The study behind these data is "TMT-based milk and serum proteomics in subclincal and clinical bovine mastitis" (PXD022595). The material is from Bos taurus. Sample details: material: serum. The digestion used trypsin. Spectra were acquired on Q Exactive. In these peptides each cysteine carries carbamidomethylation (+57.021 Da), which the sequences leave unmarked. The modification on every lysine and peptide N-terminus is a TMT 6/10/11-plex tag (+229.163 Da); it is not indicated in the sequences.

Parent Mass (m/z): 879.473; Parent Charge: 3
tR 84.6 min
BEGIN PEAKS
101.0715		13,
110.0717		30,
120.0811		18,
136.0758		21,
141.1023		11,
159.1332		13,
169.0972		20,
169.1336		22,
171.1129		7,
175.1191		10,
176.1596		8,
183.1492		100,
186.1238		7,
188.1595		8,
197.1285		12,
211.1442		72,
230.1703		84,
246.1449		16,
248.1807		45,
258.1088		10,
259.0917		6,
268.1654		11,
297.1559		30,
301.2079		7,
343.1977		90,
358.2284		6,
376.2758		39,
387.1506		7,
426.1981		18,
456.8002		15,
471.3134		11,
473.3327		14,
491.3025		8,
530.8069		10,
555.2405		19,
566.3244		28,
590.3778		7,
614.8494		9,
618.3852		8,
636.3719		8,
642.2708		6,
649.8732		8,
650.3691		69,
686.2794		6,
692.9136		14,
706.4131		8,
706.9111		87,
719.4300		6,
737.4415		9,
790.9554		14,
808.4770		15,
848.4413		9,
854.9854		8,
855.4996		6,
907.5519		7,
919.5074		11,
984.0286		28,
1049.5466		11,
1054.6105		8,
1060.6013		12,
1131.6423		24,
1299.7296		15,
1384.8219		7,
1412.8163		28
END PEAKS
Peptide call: EKESQAPALPAQEEMPVPLGG
Probability: 0.99
Modified residues: only the fixed ones; Matched intensity: 51%; Bond coverage: 12 of 20; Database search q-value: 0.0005; Source protein: Apolipoprotein A-IV (APOA4, Q32PJ2); Protein positions: 360-380
Fragment ions: 101.0715 -> immonium Q, 230.1703 -> cleaved tag, 246.1449 -> y3, 268.1654 -> PLG internal, 297.1559 -> QAP internal, 343.1977 -> y4, 387.1506 -> QEE internal, 426.1981 -> PAQE internal, 530.8069 -> b5++, 555.2405 -> PAQEE internal, 566.3244 -> b6++, 614.8494 -> b7++, 650.3691 -> b8++, 686.2794 -> PAQEEM internal, 706.9111 -> b9++, 790.9554 -> b11++, 854.9854 -> b12++, 919.5074 -> b13++, 984.0286 -> b14++, 1049.5466 -> b15++, 1060.6013 -> b5, 1131.6423 -> b6, 1299.7296 -> b8, 1384.8219 -> a9, 1412.8163 -> b9